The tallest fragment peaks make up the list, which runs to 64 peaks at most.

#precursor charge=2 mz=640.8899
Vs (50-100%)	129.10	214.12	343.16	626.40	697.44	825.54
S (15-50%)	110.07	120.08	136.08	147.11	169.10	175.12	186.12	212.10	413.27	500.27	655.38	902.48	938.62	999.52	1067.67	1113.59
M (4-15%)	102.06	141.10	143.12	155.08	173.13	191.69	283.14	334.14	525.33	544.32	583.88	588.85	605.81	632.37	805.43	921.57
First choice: NVEIKAPGIIAR (very high)
Calculated monoisotopic mass: 1279.7612 Da; Mass error: +3.1 ppm; Matched intensity: 63%; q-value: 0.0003; Observed mass: 1279.765 Da
Peak labels: {"102.06": "imm(E)", "141.10": "int AP-CO", "155.08": "int PG", "169.10": "int AP", "175.12": "y1", "186.12": "a2", "214.12": "b2", "343.16": "b3", "413.27": "y8++", "525.33": "y10-H2O++", "583.88": "y11++", "626.40": "y6", "632.37": "precursor-NH3++", "655.38": "b6", "697.44": "y7", "825.54": "y8", "938.62": "y9", "1067.67": "y10"}

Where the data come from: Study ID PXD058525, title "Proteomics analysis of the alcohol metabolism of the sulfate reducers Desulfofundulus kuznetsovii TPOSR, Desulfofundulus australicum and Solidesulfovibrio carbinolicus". The sample: material: cells; genotype: wild type; treatment: electron donor: methanol; dose: 20 mM; medium: sulfate basal medium with cobalt and vitamin B12; time: mid-exponential phase. Protease: trypsin. Which instrument and fragmentation? Orbitrap Exploris 480 and HCD.